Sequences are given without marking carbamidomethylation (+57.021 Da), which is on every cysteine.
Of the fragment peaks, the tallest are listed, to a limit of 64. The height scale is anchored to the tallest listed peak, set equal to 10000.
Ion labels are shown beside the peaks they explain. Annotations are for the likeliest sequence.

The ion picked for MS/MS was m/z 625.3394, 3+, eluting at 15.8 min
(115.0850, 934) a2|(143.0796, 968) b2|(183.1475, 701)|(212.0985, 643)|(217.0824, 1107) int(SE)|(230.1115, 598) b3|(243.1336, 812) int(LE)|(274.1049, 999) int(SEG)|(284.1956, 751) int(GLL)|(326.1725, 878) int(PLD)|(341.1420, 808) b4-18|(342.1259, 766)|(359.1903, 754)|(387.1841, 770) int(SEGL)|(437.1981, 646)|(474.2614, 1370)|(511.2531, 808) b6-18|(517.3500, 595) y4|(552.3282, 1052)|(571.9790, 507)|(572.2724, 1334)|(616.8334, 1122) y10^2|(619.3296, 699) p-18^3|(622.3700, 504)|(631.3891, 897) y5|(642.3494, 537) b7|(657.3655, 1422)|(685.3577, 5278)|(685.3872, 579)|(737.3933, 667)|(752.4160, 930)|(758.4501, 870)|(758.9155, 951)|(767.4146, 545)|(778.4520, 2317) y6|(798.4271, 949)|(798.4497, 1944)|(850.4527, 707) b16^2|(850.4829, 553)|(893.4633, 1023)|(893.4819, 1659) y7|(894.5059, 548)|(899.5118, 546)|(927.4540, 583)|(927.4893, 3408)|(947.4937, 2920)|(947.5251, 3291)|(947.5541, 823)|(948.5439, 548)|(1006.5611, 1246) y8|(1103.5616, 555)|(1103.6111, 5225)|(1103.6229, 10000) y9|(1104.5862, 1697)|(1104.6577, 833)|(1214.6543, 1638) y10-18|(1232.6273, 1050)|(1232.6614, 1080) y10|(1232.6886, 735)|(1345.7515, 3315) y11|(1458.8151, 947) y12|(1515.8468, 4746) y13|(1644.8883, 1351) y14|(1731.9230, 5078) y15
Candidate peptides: {"AASEGLLEPLDFNTIKR": "99%"}
Modified residues: none
Elemental formula: C83H136N22O27

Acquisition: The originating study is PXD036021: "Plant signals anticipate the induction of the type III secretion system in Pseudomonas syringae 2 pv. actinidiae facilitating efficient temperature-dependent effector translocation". Sample source (organism): Pseudomonas syringae. Recorded for this sample: material: culture supernatant (secretome); medium: hrp-inducing minimal medium (HIM). For digestion, trypsin was used. Which instrument? TripleTOF 5600.